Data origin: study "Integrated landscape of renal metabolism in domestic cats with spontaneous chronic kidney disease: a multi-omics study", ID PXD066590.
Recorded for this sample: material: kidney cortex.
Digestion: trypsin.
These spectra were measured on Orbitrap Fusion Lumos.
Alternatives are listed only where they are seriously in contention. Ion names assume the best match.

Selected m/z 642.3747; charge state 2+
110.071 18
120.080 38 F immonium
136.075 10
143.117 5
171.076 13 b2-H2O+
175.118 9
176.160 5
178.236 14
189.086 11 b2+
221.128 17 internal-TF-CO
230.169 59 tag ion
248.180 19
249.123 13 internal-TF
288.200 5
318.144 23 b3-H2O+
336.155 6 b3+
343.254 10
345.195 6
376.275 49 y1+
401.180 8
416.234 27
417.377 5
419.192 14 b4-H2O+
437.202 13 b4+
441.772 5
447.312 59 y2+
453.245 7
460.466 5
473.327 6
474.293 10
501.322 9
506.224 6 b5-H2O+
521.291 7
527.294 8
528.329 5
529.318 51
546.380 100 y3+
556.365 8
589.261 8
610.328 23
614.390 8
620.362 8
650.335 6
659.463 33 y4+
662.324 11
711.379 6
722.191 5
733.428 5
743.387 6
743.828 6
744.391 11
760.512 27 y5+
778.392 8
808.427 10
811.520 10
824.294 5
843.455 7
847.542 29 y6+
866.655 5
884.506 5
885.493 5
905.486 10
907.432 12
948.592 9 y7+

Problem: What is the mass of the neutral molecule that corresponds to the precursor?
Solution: Take the m/z, subtract 1.00728, multiply what remains by 2, and you get 1282.735 Da.

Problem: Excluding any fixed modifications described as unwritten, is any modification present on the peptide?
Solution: Yes, record a TMT 6/10/11-plex tag on K10.

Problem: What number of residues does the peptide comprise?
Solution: Residue count: 10.

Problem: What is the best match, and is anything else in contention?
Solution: STFTSTIVAK[+229.1629] [near certain, 99%]

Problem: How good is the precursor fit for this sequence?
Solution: Referenced to the computed m/z of 642.3741, the error is +1.0 ppm.

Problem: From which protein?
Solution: Major facilitator superfamily (MFS) profile domain-containing protein (SLC22A12, A0ABI7ZDX3), residues 125 to 134.